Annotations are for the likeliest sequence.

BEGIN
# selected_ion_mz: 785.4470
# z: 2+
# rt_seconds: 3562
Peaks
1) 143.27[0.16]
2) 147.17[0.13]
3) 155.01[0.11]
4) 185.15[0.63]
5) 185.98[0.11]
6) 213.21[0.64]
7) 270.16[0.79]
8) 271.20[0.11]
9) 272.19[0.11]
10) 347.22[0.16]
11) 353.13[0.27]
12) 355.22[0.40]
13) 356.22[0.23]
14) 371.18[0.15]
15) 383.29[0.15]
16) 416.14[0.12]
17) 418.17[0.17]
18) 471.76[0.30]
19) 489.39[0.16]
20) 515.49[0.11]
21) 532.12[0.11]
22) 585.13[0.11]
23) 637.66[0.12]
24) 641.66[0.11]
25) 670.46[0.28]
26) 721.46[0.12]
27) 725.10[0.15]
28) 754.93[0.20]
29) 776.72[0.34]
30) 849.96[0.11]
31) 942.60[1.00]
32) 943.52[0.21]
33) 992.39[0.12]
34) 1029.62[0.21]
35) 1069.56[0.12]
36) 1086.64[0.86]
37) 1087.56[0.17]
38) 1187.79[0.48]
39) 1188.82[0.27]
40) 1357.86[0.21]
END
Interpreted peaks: 147.17 [y1], 185.15 [a2], 213.21 [b2], 270.16 [b3], 347.22 [y3], 355.22 [a4], 383.29 [b4], 418.17 [y4], 471.76 [y9++], 489.39 [y5], 515.49 [y10++], 670.46 [y14-H2O++], 776.72 [parent-H2O++], 942.60 [y9], 943.52 [y9 isotope], 1029.62 [y10], 1069.56 [y11-NH3], 1086.64 [y11], 1087.56 [y11 isotope], 1187.79 [y12], 1188.82 [y12 isotope], 1357.86 [y14]
Sequence: IVGLTGSPEQVAATVK, 99%
Formula: C69H120N18O23 | Matched intensity: 76% | Cleavages seen: 10 of 15 | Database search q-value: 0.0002

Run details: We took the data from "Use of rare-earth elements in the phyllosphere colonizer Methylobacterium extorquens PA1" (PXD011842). The specimen is from Methylorubrum extorquens PA1. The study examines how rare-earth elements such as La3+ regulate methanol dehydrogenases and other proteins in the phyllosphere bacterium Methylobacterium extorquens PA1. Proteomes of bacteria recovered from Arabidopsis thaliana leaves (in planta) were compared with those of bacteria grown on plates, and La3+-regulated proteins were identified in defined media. Experimental condition: strain: PA1; material: bacterial cells. The sample was digested using trypsin. The mass spectrometer used was Orbitrap Fusion, with HCD as the fragmentation method. Fragment tolerance: 0.5 m/z.